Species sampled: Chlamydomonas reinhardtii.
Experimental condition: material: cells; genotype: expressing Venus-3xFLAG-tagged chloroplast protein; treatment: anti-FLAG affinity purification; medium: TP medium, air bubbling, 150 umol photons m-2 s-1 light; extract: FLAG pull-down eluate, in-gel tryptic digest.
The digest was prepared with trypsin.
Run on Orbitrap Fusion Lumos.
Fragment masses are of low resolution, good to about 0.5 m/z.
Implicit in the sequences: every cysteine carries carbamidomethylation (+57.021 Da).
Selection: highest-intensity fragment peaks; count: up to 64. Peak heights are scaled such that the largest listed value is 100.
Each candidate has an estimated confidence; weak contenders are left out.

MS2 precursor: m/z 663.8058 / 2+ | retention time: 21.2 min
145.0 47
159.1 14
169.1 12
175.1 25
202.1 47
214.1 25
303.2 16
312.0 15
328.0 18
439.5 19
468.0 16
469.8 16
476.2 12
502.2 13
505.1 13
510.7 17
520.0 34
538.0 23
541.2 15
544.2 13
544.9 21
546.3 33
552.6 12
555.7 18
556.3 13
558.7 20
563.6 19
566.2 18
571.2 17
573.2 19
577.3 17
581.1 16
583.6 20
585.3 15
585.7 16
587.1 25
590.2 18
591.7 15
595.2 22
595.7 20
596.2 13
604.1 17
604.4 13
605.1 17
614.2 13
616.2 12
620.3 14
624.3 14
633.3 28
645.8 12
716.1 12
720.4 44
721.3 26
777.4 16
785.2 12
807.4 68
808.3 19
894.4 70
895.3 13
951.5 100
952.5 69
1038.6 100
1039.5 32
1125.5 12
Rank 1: SGGSSGSSSSGWKR (99%)
Modifications: none | Precursor error: +0.8 ppm | Cleavages seen: 12 of 13 | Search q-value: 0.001 | Protein match: Lipoxygenase (CHLRE_12g512300v5, A0A2K3D2I6) | Residues: 145-158
Fragment matches:
y10	1038.6
y9	951.5
y8	894.4
y9 isotope	952.5
y7	807.4
b3	202.1
b2	145.0
y6	720.4
y10++	520.0
y4	546.3
y10 isotope	1039.5
y5	633.3
y6 isotope	721.3
y1	175.1
y7 isotope	808.3
y2	303.2
Imm-W	159.1
y13++	620.3
y8 isotope	895.3
b7-H2O	502.2
y11	1125.5